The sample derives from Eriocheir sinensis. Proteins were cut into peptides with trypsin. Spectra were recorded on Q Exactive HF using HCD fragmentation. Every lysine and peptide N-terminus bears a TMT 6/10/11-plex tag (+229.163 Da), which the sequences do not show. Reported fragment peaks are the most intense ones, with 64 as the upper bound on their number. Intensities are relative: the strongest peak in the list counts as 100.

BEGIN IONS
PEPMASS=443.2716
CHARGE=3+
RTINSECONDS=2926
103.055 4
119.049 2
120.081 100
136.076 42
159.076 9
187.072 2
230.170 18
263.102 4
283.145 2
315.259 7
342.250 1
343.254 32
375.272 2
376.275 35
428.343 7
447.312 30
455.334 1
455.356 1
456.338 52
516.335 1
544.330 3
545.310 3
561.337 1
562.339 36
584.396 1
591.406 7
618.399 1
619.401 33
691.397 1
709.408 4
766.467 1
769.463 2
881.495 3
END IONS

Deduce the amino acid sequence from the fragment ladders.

At charge 3+, a precursor m/z of 443.2716 gives a neutral mass of 1326.793 Da.

y ions read from the C-terminal end; the starting point is water plus a proton (19.018):
y1 376.275: +357.257 = K(+229.16)
y2 447.312: +71.037 = A
y3 562.339: +115.027 = possibly D
y4 709.408: +147.069 = F
Mass difference, last y ion to MH+: 618.39 = residues not identified by this step

b series from the N-terminal end, starting value H+ (1.007):
b1 343.254: +342.247 = L/I with the terminal +229.16
b2 456.338: +113.084 = L/I
b3 619.401: +163.063 = Y
b4 766.467: +147.066 = F
b5 881.495: +115.028 = possibly D
How far from the last b ion to MH+ minus water? 428.29 = a mass that would fit A + K(+229.16)

So far the sequence reads LLYF{115.028}AK, with masses in place of the unread parts. Leu and Ile weigh the same, so both are written L.

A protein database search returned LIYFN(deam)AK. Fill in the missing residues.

- N(deam): calculated 115.027, observed 115.028
Its calculated mass is 1326.795 Da, and the precursor gives 1326.793.

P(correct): 99%
Peaks accounted for:
120.08,immonium F
136.08,immonium Y
159.08,internal-N(deam)A-28
187.07,internal-N(deam)A
230.17,cleaved tag
263.10,internal-FN(deam)
315.26,a_1
343.25,b_1
376.28,y_1
428.34,a_2
447.31,y_2
456.34,b_2
544.33,y_3-18
545.31,y_3-17
562.34,y_3
591.41,a_3
619.40,b_3
691.40,y_4-18
709.41,y_4
766.47,b_4
881.50,b_5